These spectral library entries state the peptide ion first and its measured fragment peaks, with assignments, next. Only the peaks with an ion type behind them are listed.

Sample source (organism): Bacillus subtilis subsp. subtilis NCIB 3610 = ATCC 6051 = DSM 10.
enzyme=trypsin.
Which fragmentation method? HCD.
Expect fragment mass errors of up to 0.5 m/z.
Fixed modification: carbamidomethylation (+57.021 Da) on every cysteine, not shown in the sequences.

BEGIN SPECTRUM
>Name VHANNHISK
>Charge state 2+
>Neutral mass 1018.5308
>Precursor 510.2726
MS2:
209.12 (19) = a(2)
216.15 (7) = y(2)-H2O
234.15 (37) = y(2)
237.14 (68) = b(2)
308.17 (14) = b(3)
337.32 (16) = b(6)++
347.18 (9) = y(3)
422.23 (2) = b(4)
437.30 (23) = b(8)++
460.86 (100) = y(8)++
466.18 (4) = y(4)-H2O
484.10 (5) = y(4)
501.54 (21) = parent-H2O++
536.20 (4) = b(5)
598.20 (3) = y(5)
656.22 (2) = b(6)-NH3
673.25 (16) = b(6)
674.25 (6) = b(6) 13C
712.23 (14) = y(6)
713.31 (3) = y(6) 13C
765.30 (5) = y(7)-H2O
766.31 (8) = y(7)-NH3
767.32 (2) = y(7)-NH3 13C
783.29 (75) = y(7)
784.37 (25) = y(7) 13C
786.24 (12) = b(7)
787.33 (5) = b(7) 13C
920.43 (4) = y(8)
END SPECTRUM
Probability correct: 0.99

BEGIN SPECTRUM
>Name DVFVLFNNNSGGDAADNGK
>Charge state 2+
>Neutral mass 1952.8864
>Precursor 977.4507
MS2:
204.18 (11) = y(2)
215.17 (34) = b(2)
301.13 (12) = y(3)-NH3
318.15 (25) = y(3)
344.17 (9) = b(3)-H2O
362.11 (100) = b(3)
362.97 (12) = b(3) 13C
415.17 (9) = y(4)-H2O
433.17 (26) = y(4)
461.18 (43) = b(4)
462.19 (10) = b(4) 13C
556.13 (7) = b(5)-H2O
574.14 (13) = b(5)
575.23 (24) = y(6)
690.30 (13) = y(7)
804.24 (17) = y(9)
891.38 (21) = y(10)
1119.50 (12) = y(12)
END SPECTRUM
Probability correct: 0.99

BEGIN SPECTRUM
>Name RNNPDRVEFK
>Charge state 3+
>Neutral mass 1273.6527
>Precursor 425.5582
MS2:
271.17 (4) = b(2)
294.19 (17) = y(2)
357.23 (4) = a(3)
377.38 (15) = b(6)++
385.17 (12) = b(3)
491.41 (100) = b(8)++
550.92 (30) = y(9)-H2O++
564.96 (25) = b(9)++
597.17 (9) = b(5)
598.20 (3) = b(5) 13C
END SPECTRUM
Probability correct: 0.99

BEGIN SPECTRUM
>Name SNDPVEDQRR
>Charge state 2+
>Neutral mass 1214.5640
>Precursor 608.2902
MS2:
202.16 (3) = b(2)
317.07 (4) = b(3)
450.36 (100) = y(7)++
459.21 (7) = y(3)
460.25 (1) = y(3) 13C
507.84 (2) = y(8)++
574.29 (2) = y(4)
686.24 (4) = y(5)-NH3
882.37 (4) = y(7)-NH3
END SPECTRUM
Probability correct: 0.99

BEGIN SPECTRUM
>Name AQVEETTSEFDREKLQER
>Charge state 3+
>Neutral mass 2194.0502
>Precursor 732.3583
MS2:
271.13 (3) = a(3)
299.20 (9) = b(3)
304.09 (4) = y(2)
610.85 (11) = y(9)++
702.82 (9) = y(17)-H2O+++
718.90 (10) = y(11)++
769.45 (11) = y(12)++
802.45 (4) = y(6)
820.02 (36) = y(13)++
884.61 (40) = y(14)++
939.86 (10) = y(15)-H2O++
940.54 (12) = y(7)-H2O or y(15)-NH3++
949.11 (74) = y(15)++
989.89 (13) = y(16)-H2O++ or y(16)-NH3++
998.83 (100) = y(16)++
END SPECTRUM
Probability correct: 0.99

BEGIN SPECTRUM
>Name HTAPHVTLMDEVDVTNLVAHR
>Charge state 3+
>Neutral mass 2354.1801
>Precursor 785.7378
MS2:
239.08 (59) = b(2)
272.86 (37) = b(5)++
298.25 (16) = y(5)++
312.23 (26) = y(2)
322.26 (34) = b(6)++
372.87 (62) = b(7)++
383.25 (63) = y(3)
407.27 (25) = b(4)
429.19 (27) = b(8)++
482.20 (50) = y(4)
483.14 (16) = y(4) 13C
526.23 (18) = b(5)-H2O
552.52 (78) = b(10)++
595.29 (32) = y(5)
607.93 (53) = b(11)-H2O++
617.09 (100) = b(11)++
643.25 (35) = b(6)
644.19 (15) = b(6) 13C
709.32 (44) = y(6)
724.15 (84) = b(13)++
726.34 (14) = b(7)-H2O
810.37 (83) = y(7)
909.47 (45) = y(8)
910.67 (23) = y(8) 13C
988.37 (19) = b(9)
1024.49 (98) = y(9)
1025.51 (59) = y(9) 13C
1123.60 (21) = y(10)
END SPECTRUM
Probability correct: 0.99